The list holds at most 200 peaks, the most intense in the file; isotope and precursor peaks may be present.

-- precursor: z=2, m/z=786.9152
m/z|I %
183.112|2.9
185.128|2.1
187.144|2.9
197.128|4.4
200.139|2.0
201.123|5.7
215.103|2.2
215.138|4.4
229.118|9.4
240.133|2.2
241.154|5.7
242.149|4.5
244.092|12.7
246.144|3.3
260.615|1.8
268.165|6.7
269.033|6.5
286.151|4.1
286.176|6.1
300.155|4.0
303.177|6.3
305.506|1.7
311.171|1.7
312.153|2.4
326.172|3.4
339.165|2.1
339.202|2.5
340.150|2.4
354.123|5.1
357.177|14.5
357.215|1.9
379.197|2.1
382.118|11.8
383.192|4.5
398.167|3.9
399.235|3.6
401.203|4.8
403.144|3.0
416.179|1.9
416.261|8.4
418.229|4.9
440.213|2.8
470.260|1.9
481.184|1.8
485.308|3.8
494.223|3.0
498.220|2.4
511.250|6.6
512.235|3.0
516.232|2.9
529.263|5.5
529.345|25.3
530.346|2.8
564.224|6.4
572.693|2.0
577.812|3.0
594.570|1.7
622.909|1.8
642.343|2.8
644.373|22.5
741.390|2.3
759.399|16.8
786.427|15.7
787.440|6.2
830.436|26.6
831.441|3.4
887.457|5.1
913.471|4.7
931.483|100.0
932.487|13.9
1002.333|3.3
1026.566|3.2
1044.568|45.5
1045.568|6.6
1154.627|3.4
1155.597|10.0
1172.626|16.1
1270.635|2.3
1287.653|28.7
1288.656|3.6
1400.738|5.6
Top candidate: TALDQITADDILQR
How sure: secure
Mods: none
Calculated mass: 1571.8155 Da
Error: +0.2 ppm
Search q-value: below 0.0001
From protein: Cysteine synthase/cystathionine beta-synthase family protein (CT1921, Q8KB68)
Organism: Chlorobaculum tepidum
Order taken from the database: T1-A2, Q13-R14
Fragment matches:
- 185.128: AL internal
- 187.144: IT-CO internal
- 197.128: IT-H2O internal
- 201.123: LD-CO internal
- 215.138: IT internal
- 229.118: LD internal
- 242.149: QI internal
- 244.092: DQ internal
- 268.165: b(3)-H2O
- 286.151: y(2)-NH3
- 286.176: b(3)
- 300.155: ALD internal
- 303.177: y(2)
- 357.177: LDQ internal
- 383.192: b(4)-H2O
- 399.235: y(3)-NH3
- 401.203: b(4)
- 403.144: TADD internal
- 416.261: y(3)
- 470.260: LDQI internal
- 511.250: b(5)-H2O
- 512.235: b(5)-NH3
- 529.263: b(5)
- 529.345: y(4)
- 530.346: y(4) iso1
- 577.812: y(10)-H2O++
- 642.343: b(6)
- 644.373: y(5)
- 741.390: y(6)-H2O
- 759.399: y(6)
- 830.436: y(7)
- 831.441: y(7) iso1
- 913.471: y(8)-H2O
- 931.483: y(8)
- 932.487: y(8) iso1
- 1026.566: y(9)-H2O
- 1044.568: y(9)
- 1045.568: y(9) iso1
- 1155.597: y(10)-NH3
- 1172.626: y(10)
- 1287.653: y(11)
- 1288.656: y(11) iso1
- 1400.738: y(12)

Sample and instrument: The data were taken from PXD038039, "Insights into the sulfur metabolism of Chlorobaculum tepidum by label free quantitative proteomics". Biological source: Chlorobaculum tepidum TLS. The sample: material: whole cell lysate; time: 40 hours post incubation. Digestion was done with trypsin. The fragmentation method was HCD.